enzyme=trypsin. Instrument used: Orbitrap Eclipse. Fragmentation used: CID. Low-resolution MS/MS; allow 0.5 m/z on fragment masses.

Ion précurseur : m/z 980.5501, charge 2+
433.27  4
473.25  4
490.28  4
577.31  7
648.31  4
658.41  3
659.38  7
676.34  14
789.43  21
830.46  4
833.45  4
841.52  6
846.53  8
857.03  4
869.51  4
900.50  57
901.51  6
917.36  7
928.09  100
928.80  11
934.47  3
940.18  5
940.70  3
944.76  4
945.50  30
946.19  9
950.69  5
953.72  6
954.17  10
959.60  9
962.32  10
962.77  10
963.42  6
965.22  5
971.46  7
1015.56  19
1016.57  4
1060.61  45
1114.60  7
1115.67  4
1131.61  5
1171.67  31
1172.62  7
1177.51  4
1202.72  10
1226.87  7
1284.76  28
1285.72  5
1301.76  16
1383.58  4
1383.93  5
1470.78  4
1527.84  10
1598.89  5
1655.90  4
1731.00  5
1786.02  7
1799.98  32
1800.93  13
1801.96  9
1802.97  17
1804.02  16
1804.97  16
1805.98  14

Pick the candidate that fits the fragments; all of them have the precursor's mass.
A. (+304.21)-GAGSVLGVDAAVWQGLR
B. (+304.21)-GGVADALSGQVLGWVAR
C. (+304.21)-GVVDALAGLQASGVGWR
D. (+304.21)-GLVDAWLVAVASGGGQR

Answer: A, (+304.21)-GAGSVLGVDAAVWQGLR.

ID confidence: 0.99
Ions assigned: b2 (433.27); y4 (473.25); b3 (490.28); b4 (577.31); a5 (648.31); b5-H2O (658.41); y5 (659.38); b5 (676.34); b6 (789.43); b7 (846.53); y8 (900.50); y8 isotope (901.51); b8 (945.50); p-H2O²⁺ (971.46); y9 (1015.56); y9 isotope (1016.57); b9 (1060.61); y10 (1114.60); y10 isotope (1115.67); b10 (1131.61); y11 (1171.67); y11 isotope (1172.62); b11 (1202.72); y12 (1284.76); y12 isotope (1285.72); b12 (1301.76); y13 (1383.93); y14 (1470.78); y15 (1527.84); b15-NH3 (1655.90); b16 (1786.02)